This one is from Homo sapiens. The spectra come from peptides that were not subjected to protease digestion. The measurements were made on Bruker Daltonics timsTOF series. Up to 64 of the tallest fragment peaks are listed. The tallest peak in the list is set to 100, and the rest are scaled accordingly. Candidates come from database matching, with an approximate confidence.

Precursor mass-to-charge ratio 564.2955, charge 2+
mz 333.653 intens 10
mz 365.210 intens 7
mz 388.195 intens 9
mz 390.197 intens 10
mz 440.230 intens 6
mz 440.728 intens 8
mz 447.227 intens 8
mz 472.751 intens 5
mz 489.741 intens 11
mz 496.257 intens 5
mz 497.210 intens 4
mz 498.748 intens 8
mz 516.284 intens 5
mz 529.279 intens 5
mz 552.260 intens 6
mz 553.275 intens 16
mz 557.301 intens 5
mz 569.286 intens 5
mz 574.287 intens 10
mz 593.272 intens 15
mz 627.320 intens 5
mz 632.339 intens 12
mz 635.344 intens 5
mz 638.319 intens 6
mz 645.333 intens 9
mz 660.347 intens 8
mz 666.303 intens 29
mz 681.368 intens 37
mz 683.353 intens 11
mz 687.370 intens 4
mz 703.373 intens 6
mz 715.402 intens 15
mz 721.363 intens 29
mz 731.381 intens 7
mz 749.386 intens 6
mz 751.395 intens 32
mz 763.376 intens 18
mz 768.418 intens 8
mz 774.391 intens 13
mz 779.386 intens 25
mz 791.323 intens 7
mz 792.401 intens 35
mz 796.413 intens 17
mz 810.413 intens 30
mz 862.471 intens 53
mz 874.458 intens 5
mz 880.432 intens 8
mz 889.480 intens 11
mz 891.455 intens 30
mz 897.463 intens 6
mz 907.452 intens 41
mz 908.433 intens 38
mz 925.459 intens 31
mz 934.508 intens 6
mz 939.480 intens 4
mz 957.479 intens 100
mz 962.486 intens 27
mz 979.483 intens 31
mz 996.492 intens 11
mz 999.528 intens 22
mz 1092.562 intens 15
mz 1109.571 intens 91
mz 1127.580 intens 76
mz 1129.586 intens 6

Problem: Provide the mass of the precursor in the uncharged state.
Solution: 1126.576 Da, found by subtracting 1.00728 from the m/z and multiplying the difference by 2.

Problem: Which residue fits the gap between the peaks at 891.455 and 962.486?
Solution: gap=71.031; residue=alanine (A); residue mass=71.037

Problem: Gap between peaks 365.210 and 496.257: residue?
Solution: Peak-to-peak difference 131.047; matches methionine (M), residue mass 131.040.

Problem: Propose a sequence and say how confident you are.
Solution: AVFEKGMKAF - confident, 99%

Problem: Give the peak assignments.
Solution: y3 = 365.210 | internal-GMKA = 388.195 | b4 = 447.227 | b9-H2O++ = 472.751 | y4 = 496.257 | y5 = 553.275 | b5-H2O = 557.301 | b6 = 632.339 | y6 = 681.368 | b7 = 763.376 | y7-H2O = 792.401 | y7 = 810.413 | b8-NH3 = 874.458 | b8 = 891.455 | a9 = 934.508 | y8-H2O = 939.480 | y8 = 957.479 | b9 = 962.486 | parent = 1127.580
Probable second peptide in the scan: QHFRNLEAL, 2+, precursor 564.30. Ions: b4 = 569.286 | y6 = 715.402 | b6 = 796.413 | y7 = 862.471 | b7 = 925.459 | b8 = 996.492 | y8 = 999.528